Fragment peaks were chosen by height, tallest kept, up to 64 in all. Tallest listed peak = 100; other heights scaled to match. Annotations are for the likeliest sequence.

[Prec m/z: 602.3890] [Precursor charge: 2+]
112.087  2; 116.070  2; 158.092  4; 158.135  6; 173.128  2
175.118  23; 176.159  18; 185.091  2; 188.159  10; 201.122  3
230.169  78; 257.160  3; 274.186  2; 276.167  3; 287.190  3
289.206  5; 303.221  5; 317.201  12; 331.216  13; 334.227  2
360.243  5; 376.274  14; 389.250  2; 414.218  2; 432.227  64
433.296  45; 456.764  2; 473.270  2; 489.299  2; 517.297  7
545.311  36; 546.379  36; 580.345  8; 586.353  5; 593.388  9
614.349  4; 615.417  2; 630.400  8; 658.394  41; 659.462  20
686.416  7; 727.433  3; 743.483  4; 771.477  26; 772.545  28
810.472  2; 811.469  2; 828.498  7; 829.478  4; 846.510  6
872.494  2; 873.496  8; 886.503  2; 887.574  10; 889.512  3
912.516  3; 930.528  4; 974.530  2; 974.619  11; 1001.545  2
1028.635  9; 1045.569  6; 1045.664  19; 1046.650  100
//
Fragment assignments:
y1 +K(tmt) 376.274
y2 +G 433.296
y3 +L 546.379
y4 +L 659.462
y5 +L 772.545
y6 +D 887.574
b1 +(tmt)-S 317.201
b2 +D 432.227
b3 +L 545.311
b4 +L 658.394
b5 +L 771.477
b6 +G 828.498
b2-18 414.218
a1 289.206
a4 630.400
a5 743.483
whole tag 230.169
First choice: (tmt)-SDLLLGK(tmt)
Posterior probability: 99%
Bonds covered: 6 of 6; Neutral mass: 1202.763 Da

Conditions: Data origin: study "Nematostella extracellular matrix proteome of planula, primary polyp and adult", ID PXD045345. The analysed material came from Nematostella vectensis. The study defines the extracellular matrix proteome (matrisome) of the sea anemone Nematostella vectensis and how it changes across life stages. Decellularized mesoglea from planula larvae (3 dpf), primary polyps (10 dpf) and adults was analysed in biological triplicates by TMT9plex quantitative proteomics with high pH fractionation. Sample details: material: decellularized mesoglea (extracellular matrix). Peptides were produced with trypsin as the protease. Spectra were acquired on Q Exactive.